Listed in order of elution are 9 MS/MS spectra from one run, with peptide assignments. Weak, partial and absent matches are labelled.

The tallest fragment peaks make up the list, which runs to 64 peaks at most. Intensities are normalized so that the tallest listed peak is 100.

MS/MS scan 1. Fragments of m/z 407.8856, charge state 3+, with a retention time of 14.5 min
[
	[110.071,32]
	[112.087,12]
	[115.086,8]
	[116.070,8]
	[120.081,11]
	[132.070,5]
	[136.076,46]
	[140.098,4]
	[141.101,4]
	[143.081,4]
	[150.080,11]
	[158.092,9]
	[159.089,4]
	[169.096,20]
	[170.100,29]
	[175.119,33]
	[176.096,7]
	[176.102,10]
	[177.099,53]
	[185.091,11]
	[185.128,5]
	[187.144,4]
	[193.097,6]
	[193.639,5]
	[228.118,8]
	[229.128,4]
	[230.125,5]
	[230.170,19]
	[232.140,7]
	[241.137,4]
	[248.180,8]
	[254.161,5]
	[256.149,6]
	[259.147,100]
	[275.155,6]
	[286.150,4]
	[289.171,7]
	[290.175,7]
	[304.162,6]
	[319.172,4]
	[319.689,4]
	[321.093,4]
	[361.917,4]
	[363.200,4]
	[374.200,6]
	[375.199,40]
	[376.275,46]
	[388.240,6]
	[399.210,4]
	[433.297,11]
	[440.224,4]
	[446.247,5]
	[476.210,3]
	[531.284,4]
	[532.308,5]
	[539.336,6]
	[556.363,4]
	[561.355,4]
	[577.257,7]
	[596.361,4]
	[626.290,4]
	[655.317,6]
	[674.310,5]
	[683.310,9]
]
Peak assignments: 376.275: y1; 539.336: y2; 596.361: y3; 254.161: b2; 440.224: b4; 626.290: b6; 683.310: b7; 655.317: a7; 112.087: immonium R-NH3; 136.076: immonium Y; 230.170: cleaved tag
Candidates, best first:
#1 RPEGEGGYK(+229.16) - 70%

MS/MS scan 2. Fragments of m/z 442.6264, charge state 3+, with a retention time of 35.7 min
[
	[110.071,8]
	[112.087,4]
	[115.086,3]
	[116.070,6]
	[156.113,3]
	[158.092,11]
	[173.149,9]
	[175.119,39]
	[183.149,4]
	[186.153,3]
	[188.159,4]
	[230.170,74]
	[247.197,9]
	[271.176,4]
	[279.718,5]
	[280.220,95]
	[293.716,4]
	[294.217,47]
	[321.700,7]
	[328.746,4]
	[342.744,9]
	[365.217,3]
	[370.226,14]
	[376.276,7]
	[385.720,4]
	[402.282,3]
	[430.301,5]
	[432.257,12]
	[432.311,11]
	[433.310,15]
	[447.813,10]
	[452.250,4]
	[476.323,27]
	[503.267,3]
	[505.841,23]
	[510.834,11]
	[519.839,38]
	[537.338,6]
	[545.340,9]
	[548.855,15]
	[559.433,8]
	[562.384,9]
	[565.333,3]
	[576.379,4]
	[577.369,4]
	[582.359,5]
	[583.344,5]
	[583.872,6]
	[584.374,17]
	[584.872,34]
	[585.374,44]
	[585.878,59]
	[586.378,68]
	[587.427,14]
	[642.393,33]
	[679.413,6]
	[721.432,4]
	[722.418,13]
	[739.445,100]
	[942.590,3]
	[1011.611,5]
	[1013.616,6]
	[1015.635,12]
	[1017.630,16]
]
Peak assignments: 175.119: y1; 432.257: y4; 545.340: y5; 642.393: y6; 321.700: y6++; 739.445: y7; 370.226: y7++; 587.427: b1; 294.217: b1++; 342.744: b2++; 447.813: b4++; 476.323: b5++; 519.839: b6++; 576.379: b7++; 158.092: y1-NH3; 271.176: y2-NH3; 721.432: y7-H2O; 722.418: y7-NH3; 510.834: b6-H2O++; 559.433: a1; 365.217: internal PPLG; 452.250: internal PPLGS; 565.333: internal PPLGSL; 112.087: immonium R-NH3; 230.170: cleaved tag
Candidates, best first:
#1 (+229.16)-K(+229.16)PPLGSLR - 99%
Molecular formula: C55[13C]8H110N14[15N]2O14 | Mass error: -1.7 ppm | Cleavages seen: 7 of 7

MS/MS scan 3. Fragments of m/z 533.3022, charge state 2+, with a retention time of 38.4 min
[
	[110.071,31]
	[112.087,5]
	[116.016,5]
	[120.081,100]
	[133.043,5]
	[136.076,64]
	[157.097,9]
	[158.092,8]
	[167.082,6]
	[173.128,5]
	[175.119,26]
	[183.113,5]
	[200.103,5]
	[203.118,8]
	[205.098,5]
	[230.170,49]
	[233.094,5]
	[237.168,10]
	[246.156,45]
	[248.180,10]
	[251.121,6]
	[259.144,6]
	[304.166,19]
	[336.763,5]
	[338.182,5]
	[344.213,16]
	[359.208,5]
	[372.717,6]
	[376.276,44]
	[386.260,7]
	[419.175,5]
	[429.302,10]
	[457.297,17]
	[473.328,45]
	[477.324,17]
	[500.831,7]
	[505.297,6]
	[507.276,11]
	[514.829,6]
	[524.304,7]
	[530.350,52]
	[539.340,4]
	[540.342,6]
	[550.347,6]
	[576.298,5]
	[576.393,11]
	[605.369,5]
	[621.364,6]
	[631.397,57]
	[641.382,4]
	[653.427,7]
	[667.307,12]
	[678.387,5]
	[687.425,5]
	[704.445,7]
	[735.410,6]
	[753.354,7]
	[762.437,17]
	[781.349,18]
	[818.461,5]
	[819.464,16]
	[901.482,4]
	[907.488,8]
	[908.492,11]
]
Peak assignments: 376.276: y1; 473.328: y2; 530.350: y3; 631.397: y4; 762.437: y5; 157.097: b2; 304.166: b3; 372.717: y5-H2O++; 120.081: immonium F; 230.170: cleaved tag
Candidates, best first:
#1 VGFMTGPK(+229.16) - 99%
Molecular formula: C46[13C]4H81N10[15N]O12S | Mass error: +0.7 ppm | Cleavages seen: 6 of 7

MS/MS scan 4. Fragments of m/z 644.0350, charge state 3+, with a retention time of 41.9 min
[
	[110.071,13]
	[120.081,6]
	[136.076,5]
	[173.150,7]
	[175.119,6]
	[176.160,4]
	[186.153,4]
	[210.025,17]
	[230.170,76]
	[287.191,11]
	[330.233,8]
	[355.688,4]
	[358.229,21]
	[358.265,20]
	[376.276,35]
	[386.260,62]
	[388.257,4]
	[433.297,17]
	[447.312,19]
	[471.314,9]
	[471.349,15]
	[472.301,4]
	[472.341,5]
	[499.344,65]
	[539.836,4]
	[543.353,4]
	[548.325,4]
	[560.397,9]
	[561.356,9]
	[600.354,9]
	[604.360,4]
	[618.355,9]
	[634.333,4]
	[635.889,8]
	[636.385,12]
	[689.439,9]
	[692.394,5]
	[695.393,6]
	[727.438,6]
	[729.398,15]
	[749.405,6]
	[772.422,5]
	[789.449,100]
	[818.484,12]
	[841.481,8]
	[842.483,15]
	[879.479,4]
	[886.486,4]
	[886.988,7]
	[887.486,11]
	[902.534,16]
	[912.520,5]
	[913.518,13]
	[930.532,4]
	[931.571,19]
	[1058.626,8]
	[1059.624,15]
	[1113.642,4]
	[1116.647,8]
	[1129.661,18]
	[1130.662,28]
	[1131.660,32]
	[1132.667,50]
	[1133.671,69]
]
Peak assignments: 376.276: y1; 433.297: y2; 548.325: y3; 695.393: y4; 472.301: b4++; 618.355: b6++; 749.405: b8++; 358.265: y1-H2O; 120.081: immonium F; 136.076: immonium Y; 230.170: cleaved tag
Candidates, best first:
#1 (+229.16)-IK(+229.16)ENYEFN(+0.98)GK(+229.16) - 65%

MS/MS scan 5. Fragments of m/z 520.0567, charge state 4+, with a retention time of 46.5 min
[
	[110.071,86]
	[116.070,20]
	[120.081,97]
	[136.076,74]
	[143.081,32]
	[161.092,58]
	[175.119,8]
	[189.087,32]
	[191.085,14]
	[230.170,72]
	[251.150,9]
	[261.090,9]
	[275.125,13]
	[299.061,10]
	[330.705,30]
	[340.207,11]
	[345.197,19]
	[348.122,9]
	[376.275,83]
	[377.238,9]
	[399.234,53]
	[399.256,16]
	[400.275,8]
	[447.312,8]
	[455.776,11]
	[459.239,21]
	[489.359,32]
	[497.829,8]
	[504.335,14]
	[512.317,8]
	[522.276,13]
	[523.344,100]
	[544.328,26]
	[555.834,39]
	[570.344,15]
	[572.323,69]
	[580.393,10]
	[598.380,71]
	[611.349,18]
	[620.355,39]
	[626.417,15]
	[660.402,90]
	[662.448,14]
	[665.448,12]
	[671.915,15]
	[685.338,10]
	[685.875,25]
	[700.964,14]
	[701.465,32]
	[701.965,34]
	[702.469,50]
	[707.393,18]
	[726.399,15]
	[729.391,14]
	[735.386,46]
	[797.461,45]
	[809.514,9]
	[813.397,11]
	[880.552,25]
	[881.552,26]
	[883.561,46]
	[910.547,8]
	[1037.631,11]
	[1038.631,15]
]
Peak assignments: 376.275: y1; 489.359: y2; 626.417: y3; 598.380: y6++; 399.256: y6+++; 671.915: y7++; 345.197: b1; 459.239: b3; 572.323: b4; 735.386: b5; 726.399: b9++; 544.328: a4; 707.393: a5; 570.344: internal PK(+229.16)D; 110.071: immonium H; 120.081: immonium F; 136.076: immonium Y; 230.170: cleaved tag
Candidates, best first:
#1 (+229.16)-N(+0.98)GGLYFPK(+229.16)DHLK(+229.16) - 99%
Molecular formula: C89[13C]12H156N19[15N]3O24 | Mass error: +0.0 ppm | Cleavages seen: 8 of 11

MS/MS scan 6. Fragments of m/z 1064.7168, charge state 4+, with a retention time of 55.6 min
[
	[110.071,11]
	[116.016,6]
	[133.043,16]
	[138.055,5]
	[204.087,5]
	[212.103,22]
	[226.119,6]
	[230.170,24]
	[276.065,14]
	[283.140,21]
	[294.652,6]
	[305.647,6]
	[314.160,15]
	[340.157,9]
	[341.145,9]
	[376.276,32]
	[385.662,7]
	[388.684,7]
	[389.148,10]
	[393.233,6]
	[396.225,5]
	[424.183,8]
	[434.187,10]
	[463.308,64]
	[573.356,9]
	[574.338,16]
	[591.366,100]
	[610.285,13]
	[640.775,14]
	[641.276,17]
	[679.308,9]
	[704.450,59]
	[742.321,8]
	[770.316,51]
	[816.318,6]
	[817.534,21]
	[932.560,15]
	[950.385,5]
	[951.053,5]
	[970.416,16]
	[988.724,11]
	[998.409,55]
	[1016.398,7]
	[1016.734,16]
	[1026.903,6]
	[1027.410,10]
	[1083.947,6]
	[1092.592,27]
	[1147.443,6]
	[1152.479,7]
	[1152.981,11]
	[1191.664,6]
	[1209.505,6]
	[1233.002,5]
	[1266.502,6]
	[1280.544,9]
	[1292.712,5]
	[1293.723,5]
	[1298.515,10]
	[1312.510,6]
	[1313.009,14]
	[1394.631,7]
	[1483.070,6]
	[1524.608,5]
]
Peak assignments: 376.276: y1; 463.308: y2; 591.366: y3; 704.450: y4; 817.534: y5; 932.560: y6; 1092.592: y7; 1191.664: y8; 1292.712: y9; 393.233: b1; 610.285: b3; 770.316: b4; 998.409: b6; 1209.505: b8; 1280.544: b9; 1026.903: b15++; 573.356: y3-H2O; 574.338: y3-NH3; 742.321: a4; 970.416: a6; 212.103: internal PN; 226.119: internal PQ; 276.065: internal C(+57.02)D; 283.140: internal PNA; 341.145: internal PQD; 389.148: internal C(+57.02)DL; 396.225: internal PNAI; 110.071: immonium H; 133.043: immonium C(cam); 230.170: cleaved tag; 1027.410: b15++ isotope; 1293.723: y9 isotope
Candidates, best first:
#1 (+229.16)-YGC(+57.02)C(+57.02)PMPNAIC(+57.02)C(+57.02)SDHLHC(+57.02)C(+57.02)PQDTVC(+57.02)DLIQSK(+229.16) with an M+1 precursor - 95%
Molecular formula: C168[13C]8H278N48[15N]2O56S8 | Cleavages seen: 16 of 30

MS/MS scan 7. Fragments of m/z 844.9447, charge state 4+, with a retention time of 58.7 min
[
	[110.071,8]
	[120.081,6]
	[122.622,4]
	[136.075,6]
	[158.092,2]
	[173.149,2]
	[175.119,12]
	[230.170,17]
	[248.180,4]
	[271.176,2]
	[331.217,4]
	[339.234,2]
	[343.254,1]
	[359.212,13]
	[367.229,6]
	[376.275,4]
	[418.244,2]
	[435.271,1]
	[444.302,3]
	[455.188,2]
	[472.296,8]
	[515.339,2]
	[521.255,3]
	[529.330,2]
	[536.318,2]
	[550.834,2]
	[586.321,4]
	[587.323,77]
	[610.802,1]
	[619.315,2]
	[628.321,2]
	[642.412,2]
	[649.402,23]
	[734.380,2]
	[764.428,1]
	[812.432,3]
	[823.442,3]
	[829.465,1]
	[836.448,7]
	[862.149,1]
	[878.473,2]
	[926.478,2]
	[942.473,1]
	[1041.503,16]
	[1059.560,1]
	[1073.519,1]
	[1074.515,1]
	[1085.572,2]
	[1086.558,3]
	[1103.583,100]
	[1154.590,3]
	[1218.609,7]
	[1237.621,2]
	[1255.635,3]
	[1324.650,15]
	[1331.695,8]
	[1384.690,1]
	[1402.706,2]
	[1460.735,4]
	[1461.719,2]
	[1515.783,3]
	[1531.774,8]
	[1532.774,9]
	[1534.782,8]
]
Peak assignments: 175.119: y1; 1103.583: y9; 1218.609: y10; 529.330: b3; 642.412: b4; 158.092: y1-NH3; 1085.572: y9-H2O; 1086.558: y9-NH3; 120.081: immonium F; 136.075: immonium Y; 230.170: cleaved tag
Candidates, best first:
#1 (+229.16)-KGNIYSLNEGYAK(+229.16)DFDPAINEYLQR - 55%

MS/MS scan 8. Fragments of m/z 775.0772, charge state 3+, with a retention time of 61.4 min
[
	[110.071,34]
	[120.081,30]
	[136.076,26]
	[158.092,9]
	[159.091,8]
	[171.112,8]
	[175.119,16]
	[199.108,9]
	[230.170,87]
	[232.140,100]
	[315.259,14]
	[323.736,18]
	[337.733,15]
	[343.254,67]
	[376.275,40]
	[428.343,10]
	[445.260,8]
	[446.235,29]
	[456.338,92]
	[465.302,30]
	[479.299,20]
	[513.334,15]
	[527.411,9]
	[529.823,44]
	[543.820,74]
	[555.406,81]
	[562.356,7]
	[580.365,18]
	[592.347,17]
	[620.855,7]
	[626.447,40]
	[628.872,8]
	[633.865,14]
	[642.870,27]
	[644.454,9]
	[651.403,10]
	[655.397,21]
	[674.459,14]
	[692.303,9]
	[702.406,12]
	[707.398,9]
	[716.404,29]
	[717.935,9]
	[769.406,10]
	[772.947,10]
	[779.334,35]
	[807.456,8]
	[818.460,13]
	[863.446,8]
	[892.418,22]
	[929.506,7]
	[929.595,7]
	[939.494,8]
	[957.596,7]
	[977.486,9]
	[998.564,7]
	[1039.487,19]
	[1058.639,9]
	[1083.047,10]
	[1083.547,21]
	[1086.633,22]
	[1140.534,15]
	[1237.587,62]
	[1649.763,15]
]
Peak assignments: 175.119: y1; 232.140: y2; 446.235: y4; 692.303: y6; 779.334: y7; 892.418: y8; 1039.487: y9; 1140.534: y10; 1237.587: y11; 1649.763: y14; 674.459: b2; 337.733: b2++; 957.596: b4; 479.299: b4++; 1086.633: b5; 543.820: b5++; 592.347: b6++; 642.870: b7++; 716.404: b8++; 772.947: b9++; 939.494: b12++; 158.092: y1-NH3; 633.865: b7-H2O++; 707.398: b8-H2O++; 807.456: b10-H2O++; 929.595: a4; 1058.639: a5; 769.406: prec-NH3+++; 171.112: internal PT-CO; 199.108: internal PT; 120.081: immonium F; 159.091: immonium W; 230.170: cleaved tag
Candidates, best first:
#1 (+229.16)-SK(+229.16)PWEPTFLSMDVDGR - 99%
Molecular formula: C99[13C]8H165N23[15N]2O30S | Mass error: +0.6 ppm | Cleavages seen: 11 of 15

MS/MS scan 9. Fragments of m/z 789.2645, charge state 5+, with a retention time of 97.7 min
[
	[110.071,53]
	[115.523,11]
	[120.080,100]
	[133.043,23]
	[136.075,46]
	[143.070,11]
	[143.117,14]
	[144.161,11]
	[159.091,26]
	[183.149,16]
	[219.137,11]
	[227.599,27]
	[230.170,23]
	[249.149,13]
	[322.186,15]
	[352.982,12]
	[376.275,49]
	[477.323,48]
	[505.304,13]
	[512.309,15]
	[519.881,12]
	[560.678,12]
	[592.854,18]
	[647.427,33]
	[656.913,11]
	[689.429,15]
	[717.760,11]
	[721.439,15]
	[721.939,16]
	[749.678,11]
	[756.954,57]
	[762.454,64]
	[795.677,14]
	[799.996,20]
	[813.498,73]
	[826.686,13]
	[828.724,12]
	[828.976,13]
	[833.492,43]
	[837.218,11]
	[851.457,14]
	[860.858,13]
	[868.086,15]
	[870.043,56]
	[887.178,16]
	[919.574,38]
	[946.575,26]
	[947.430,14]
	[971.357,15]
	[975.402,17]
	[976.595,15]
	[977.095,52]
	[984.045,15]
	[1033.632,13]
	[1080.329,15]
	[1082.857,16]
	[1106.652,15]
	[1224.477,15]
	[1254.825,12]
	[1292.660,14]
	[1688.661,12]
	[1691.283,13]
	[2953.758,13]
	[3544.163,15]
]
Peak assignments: 376.275: y1; 477.323: y2; 647.427: y4; 762.454: y5; 833.492: y6; 946.575: y7; 656.913: b8++; 721.439: b9++; 756.954: b10++; 813.498: b11++; 870.043: b12++; 919.574: b13++; 976.595: b14++; 120.080: immonium F; 133.043: immonium C(cam); 230.170: cleaved tag; 721.939: b9++ isotope
Candidates, best first:
#1 (+229.16)-LLTSDPK(+229.16)VEAILVNIFGGIVNC(+57.02)AIIAN(+0.98)GITK(+229.16) - 90%
Molecular formula: C171[13C]12H308N39[15N]3O50S | Mass error: -0.6 ppm | Cleavages seen: 13 of 30

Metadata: Species: Mus musculus. Tissue-resolved proteome and N-glycoproteome atlas of adult male and female C57BL/6N mice across many tissues. Each tissue was analysed as a TMT 11-plex set of five males and five females plus a pooled reference. Sample details: strain: C57BL/6N; sex: male and female mixed in TMT set. Proteolysis: trypsin. The fragmentation method was HCD, and the measurements were made on Orbitrap Exploris 240.